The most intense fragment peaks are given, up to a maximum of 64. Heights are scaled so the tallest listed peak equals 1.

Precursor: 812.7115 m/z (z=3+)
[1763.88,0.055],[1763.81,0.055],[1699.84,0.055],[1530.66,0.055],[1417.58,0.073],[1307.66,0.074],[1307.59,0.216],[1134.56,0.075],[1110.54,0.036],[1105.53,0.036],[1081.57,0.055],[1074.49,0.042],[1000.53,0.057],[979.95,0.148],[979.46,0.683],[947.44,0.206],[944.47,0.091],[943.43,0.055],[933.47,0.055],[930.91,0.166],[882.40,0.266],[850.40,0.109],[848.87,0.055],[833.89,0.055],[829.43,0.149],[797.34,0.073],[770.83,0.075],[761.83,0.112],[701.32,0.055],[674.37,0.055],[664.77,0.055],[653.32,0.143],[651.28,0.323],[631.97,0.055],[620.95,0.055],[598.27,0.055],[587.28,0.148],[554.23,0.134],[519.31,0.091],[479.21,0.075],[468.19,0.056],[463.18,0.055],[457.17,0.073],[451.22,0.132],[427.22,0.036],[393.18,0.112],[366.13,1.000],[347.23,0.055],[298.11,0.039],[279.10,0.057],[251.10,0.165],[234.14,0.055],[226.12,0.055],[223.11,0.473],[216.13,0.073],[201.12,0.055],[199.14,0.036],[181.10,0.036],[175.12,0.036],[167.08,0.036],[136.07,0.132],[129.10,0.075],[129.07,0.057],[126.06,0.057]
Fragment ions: 234.14: y2, 347.23: y3, 519.31: y5, 829.43: y7, 944.47: y8, 833.89: y14++, 1763.81: y15, 882.40: y15++, 930.91: y16++, 979.46: y17++, 251.10: b2, 366.13: b3, 479.21: b4, 129.10: y1-H2O, 216.13: y2-H2O, 201.12: y4-NH3++, 850.40: y15-CH4SO++, 223.11: a2, 451.22: a4, 457.17: PPM(+15.99)D internal, 554.23: PPPM(+15.99)D internal, 136.07: imm. Y
Candidates, best first:
* SYDIPPPPM(+15.99)DPEHDFYTAISK | confident
Explained intensity: 56%; Cleavages seen: 11 of 20; Neutral mass: 2435.113 Da

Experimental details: Sample: Cyprinus carpio. Sample details: material: skin mucus; treatment: Ichthyophthirius multifiliis exposure by cohabitation; time: 1 day post-exposure; group: exposed 1 day. Protease for the digest: trypsin. Acquisition instrument: TripleTOF 5600.